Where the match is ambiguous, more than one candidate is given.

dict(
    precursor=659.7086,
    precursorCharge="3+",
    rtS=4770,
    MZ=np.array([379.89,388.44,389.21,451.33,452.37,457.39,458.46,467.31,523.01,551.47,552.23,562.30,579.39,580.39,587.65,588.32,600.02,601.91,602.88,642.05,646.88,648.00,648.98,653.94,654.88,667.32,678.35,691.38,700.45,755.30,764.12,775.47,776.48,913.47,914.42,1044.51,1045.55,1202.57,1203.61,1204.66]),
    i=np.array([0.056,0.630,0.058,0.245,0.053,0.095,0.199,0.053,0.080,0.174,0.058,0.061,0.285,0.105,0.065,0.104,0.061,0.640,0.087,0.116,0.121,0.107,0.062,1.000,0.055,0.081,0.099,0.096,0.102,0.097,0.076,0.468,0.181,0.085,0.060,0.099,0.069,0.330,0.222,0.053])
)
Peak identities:
m/z 388.44: y4(2+)
m/z 451.33: y1
m/z 452.37: y1+i
m/z 457.39: b5(2+)
m/z 458.46: y6-H2O(2+)
m/z 467.31: y6(2+)
m/z 523.01: b6(2+)
m/z 551.47: b7(2+)
m/z 562.30: y2-NH3
m/z 579.39: y2
m/z 580.39: y2+i
m/z 601.91: b8(2+)
m/z 642.05: y9(2+)
m/z 653.94: parent-H2O(3+)
m/z 667.32: a3
m/z 678.35: y3 or b3-NH3
m/z 764.12: b11(2+)
m/z 775.47: y4
m/z 776.48: y4+i
m/z 913.47: b5
m/z 914.42: b5+i
m/z 1044.51: b6
m/z 1045.55: b6+i
m/z 1202.57: b8
m/z 1203.61: b8+i
Leading candidate: (tmtpro)-NIYAFMGTPVQK(tmtpro), 99%
PTMs: a TMTpro tag on the N-terminus and a TMTpro tag on K12
Molecular formula: C79[13C]14H147N17[15N]4O23S
Theoretical neutral mass: 1976.1050 Da
Precursor error: -0.5 ppm
Share of listed intensity explained: 82%
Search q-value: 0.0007
Stretches of unproven order: N1-Y3, A4-F5, P9-V10

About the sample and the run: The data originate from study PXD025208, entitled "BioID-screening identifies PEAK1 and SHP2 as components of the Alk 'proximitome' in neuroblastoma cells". organism=Homo sapiens. Recorded for this sample: strain: neuroblastoma cell line expressing inducible ALK-BirA*; material: cells; extract: streptavidin pull-down of biotinylated proteins. The sample was digested using trypsin. These are CID spectra acquired on Orbitrap Fusion Lumos. Expect fragment mass errors of up to 0.5 m/z.